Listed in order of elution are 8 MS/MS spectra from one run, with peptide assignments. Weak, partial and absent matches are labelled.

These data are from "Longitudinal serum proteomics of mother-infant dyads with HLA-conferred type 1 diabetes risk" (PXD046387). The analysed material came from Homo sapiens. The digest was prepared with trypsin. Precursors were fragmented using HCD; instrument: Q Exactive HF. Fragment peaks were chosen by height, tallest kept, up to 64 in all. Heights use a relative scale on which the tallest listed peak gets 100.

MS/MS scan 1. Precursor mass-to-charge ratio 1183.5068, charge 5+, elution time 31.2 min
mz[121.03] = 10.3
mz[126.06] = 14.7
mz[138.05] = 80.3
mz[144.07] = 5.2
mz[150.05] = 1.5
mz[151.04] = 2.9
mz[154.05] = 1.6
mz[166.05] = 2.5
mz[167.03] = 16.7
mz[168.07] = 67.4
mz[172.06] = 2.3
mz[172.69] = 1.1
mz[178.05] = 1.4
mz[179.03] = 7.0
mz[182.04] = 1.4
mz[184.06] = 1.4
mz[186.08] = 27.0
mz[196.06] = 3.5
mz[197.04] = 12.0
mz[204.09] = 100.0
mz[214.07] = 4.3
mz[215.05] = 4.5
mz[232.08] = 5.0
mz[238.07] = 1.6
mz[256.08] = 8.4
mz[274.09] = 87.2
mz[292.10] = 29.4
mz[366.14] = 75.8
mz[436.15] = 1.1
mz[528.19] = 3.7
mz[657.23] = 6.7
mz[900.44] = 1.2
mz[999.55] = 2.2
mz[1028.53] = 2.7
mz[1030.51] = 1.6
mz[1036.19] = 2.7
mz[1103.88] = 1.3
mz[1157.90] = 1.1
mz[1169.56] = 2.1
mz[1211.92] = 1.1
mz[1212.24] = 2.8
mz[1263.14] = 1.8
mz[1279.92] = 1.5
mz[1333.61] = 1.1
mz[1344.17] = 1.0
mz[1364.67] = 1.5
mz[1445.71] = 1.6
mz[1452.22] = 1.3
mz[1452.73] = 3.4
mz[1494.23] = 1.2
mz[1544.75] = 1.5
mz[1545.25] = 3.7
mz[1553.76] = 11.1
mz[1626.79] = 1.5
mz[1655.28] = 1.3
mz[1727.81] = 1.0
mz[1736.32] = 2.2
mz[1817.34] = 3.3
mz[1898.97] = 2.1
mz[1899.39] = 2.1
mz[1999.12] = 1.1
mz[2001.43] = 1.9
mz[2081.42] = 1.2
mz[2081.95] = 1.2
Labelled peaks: none made
Candidates: no reliable match

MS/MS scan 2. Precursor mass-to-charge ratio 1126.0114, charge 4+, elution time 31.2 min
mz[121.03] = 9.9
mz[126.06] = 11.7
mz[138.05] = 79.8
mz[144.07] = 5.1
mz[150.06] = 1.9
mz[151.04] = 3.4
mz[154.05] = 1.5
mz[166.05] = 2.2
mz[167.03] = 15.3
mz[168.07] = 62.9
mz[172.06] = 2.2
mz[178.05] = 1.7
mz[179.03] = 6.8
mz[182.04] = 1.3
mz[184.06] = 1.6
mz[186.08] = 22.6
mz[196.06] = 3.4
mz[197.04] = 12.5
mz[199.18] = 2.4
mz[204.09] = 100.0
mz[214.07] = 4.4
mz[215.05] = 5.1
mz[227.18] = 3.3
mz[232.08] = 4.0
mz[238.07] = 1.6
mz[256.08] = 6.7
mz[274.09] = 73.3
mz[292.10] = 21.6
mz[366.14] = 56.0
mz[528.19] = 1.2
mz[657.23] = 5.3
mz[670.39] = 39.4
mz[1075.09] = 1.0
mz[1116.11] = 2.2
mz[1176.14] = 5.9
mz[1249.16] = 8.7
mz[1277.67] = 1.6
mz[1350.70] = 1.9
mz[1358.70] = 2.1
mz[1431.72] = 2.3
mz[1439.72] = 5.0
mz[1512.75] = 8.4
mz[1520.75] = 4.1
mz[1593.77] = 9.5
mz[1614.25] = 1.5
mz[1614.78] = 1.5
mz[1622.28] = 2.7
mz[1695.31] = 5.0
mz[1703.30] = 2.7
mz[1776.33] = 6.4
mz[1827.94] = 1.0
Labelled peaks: none made
Candidates: unknown

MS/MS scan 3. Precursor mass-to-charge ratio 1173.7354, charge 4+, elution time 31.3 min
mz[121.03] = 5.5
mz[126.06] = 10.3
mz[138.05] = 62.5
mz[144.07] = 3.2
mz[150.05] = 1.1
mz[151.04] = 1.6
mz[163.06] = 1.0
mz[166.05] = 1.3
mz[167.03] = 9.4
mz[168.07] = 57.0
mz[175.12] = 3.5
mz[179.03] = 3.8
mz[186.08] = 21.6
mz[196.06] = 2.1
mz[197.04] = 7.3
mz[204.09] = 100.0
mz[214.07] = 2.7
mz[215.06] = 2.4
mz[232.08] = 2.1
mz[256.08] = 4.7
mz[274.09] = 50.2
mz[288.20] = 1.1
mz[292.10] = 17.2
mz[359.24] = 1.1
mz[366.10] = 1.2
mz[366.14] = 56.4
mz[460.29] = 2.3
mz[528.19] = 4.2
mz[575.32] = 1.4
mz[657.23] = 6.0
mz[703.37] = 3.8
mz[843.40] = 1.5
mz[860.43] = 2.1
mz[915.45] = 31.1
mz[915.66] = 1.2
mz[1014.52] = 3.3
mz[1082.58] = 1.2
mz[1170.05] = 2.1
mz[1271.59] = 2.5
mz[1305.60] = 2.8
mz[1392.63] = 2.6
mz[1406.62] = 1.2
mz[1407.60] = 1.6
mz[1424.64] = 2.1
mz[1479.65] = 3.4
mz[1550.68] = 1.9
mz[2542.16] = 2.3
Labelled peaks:
y1+ +R 175.12
y2+ +I 288.20
y3+ +A 359.24
y4+ +T 460.29
y5+ +D 575.32
y6+ +Q 703.37
y8+ +PD 915.45
y9+ +V 1014.52
y11+ +MC[+57.0215] 1305.60
y12+ +S 1392.63
y13+ +S 1479.65
y14+ +A 1550.68
b8+ 860.43
b13+ 1424.64
b8-NH3+ 843.40
b13-H2O+ 1406.62
b13-NH3+ 1407.60
HexNAc fragment oxonium 138.05
HexNAc fragment oxonium 144.07
HexNAc-2H2O oxonium 168.07
HexNAc-H2O oxonium 186.08
HexNAc oxonium 204.09
HexHexNAc oxonium 366.14
Hex2HexNAc oxonium 528.19
Y0++ 1170.05
Y1++ 1271.59
Y1+ 2542.16
Candidates: {"GLTFQQNASSMC[+57.0215]VPDQDTAIR plus an N-glycan near 2353 Da; its composition is open": "good, 90%"}

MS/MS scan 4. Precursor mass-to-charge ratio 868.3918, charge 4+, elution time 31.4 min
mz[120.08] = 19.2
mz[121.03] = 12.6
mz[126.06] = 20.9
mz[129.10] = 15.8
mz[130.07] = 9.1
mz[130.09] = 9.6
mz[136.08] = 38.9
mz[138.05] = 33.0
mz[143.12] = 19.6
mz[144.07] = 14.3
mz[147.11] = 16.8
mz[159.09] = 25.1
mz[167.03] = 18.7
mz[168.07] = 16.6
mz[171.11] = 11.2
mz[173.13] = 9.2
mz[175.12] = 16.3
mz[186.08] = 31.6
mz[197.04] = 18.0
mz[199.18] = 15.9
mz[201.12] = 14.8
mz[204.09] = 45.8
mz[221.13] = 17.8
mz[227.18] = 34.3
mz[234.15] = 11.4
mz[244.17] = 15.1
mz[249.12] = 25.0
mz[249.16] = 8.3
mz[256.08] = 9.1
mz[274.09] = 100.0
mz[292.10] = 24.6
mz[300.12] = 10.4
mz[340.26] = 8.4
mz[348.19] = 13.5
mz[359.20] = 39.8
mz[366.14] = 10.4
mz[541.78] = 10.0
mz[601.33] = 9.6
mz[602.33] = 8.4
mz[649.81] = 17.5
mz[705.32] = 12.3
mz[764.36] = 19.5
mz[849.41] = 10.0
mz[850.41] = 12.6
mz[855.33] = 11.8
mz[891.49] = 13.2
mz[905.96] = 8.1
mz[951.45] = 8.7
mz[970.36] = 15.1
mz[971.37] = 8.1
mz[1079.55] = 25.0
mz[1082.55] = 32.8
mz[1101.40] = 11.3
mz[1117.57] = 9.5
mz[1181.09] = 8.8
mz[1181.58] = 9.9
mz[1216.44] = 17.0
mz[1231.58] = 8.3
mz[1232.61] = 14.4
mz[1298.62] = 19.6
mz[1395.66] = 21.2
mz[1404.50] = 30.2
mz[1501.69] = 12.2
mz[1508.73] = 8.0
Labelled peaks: none made
Candidates: none found

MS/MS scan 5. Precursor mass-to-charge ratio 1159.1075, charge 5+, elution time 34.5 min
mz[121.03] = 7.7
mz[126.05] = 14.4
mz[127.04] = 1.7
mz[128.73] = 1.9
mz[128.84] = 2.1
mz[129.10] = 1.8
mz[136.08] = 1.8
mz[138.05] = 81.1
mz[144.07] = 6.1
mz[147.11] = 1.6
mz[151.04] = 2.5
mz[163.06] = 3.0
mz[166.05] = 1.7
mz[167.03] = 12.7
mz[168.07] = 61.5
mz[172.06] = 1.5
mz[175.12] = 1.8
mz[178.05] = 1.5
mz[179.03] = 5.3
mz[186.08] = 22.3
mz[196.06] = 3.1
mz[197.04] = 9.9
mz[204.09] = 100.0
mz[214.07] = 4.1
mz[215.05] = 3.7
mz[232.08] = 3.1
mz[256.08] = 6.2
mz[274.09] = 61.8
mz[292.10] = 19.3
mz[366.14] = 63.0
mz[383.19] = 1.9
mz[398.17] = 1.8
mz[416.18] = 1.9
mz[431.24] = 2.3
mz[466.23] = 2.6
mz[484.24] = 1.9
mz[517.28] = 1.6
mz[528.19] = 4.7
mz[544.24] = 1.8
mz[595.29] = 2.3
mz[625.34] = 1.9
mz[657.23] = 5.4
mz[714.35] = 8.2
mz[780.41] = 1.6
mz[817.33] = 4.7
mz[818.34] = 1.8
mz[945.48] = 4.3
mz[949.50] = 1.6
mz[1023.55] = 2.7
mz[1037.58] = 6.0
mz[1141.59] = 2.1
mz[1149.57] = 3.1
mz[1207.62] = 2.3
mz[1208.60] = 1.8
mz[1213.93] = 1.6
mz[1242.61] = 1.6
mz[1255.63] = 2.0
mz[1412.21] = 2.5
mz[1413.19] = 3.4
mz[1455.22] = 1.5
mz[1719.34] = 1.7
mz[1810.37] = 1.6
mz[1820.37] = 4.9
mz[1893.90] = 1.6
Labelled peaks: none made
Candidates: unassigned

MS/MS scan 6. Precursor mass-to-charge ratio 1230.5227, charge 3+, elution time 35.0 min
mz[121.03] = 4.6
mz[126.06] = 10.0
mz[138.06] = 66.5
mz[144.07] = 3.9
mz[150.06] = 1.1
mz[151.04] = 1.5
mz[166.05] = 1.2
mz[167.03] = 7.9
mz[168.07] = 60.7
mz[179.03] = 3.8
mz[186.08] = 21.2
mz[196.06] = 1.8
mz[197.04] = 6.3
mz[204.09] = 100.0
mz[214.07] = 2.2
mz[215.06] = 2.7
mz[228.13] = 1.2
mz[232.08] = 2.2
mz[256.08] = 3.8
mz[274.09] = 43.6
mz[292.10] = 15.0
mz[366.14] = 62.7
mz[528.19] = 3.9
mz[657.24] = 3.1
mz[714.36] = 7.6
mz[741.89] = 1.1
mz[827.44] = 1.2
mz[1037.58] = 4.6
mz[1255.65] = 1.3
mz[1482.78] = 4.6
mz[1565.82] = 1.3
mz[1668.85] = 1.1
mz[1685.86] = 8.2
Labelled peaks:
y6+ 714.36
y7+ +L 827.44
y9+ +PL 1037.58
y11+ +SM 1255.65
b2+ +NL 228.13
HexNAc fragment oxonium 138.06
HexNAc fragment oxonium 144.07
HexNAc-2H2O oxonium 168.07
HexNAc-H2O oxonium 186.08
HexNAc oxonium 204.09
NeuAc-H2O oxonium 274.09
NeuAc oxonium 292.10
HexHexNAc oxonium 366.14
Hex2HexNAc oxonium 528.19
HexHexNAcNeuAc oxonium 657.24
Y0++ 741.89
Y0+ 1482.78
Y1+ 1685.86
Candidates: {"N[+2204.7724]LSMPLLPADFHK isolated at M+2": "good, 90%"}

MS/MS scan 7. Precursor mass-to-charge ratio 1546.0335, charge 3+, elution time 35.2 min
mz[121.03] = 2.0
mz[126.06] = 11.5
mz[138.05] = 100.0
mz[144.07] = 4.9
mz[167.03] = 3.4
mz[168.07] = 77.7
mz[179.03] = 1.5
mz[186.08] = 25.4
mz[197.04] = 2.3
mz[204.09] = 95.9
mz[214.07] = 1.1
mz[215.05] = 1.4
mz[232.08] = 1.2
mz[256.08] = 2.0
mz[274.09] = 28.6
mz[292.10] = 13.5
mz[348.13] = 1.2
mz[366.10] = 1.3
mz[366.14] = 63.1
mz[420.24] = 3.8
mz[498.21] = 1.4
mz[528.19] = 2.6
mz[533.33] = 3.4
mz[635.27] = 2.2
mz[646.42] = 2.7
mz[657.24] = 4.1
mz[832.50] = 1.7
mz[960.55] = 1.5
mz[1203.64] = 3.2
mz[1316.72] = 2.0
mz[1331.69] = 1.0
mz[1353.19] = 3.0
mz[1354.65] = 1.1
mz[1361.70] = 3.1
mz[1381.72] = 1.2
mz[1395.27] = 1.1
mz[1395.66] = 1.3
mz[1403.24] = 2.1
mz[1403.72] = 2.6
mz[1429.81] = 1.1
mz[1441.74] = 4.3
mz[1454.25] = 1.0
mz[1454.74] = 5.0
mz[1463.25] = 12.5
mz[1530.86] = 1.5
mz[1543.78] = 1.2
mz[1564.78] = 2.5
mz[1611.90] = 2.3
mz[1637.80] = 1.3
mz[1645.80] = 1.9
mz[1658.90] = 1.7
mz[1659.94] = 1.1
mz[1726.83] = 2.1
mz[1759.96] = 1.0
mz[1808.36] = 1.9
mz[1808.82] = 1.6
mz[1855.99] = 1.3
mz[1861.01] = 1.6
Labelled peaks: none made
Candidates: none found

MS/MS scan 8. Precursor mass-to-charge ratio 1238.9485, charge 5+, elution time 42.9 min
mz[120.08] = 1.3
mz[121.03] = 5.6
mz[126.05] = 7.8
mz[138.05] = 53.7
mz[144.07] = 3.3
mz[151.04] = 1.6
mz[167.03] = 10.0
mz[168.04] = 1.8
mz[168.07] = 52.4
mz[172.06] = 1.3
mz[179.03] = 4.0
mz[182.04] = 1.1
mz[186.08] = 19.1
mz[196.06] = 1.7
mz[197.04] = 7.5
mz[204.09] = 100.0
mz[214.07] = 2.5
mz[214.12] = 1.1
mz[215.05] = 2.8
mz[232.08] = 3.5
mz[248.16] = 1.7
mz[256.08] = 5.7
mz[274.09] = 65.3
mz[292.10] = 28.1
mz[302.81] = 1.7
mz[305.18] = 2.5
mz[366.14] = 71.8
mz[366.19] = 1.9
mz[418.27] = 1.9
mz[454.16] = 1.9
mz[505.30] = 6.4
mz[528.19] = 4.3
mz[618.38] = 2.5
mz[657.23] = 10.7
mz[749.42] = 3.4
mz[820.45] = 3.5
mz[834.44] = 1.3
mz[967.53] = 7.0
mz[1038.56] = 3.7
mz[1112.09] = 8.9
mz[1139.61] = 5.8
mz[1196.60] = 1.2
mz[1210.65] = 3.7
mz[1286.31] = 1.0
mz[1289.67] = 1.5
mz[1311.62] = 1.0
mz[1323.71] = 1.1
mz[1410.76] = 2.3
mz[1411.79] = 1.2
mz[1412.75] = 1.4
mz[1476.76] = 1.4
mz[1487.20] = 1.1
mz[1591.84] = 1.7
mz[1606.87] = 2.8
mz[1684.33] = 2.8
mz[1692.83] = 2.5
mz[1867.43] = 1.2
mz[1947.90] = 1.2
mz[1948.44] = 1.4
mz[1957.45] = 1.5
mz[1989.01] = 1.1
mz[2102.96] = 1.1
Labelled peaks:
y2+ +TK 248.16
y3+ +G 305.18
y4+ +L 418.27
y5+ +S 505.30
y6+ +L 618.38
y7+ +M 749.42
y8+ +A 820.45
y9+ +F 967.53
y10+ +A 1038.56
y11+ +T 1139.61
y12+ +A 1210.65
y14+ +SI 1410.76
y16+ +PV 1606.87
HexNAc fragment oxonium 138.05
HexNAc fragment oxonium 144.07
HexNAc-2H2O oxonium 168.07
HexNAc-H2O oxonium 186.08
HexNAc oxonium 204.09
NeuAc-H2O oxonium 274.09
NeuAc oxonium 292.10
HexHexNAc oxonium 366.14
Hex2HexNAc oxonium 528.19
HexHexNAcNeuAc oxonium 657.23
Y2+++ 1196.60
Y1++ 1692.83
imm(F) 120.08
Candidates: {"QLAHQSNSTNIFFSPVSIATAFAMLSLGTK, glycosylated (about 3009 Da of glycan, composition uncertain)": "good, 90%"}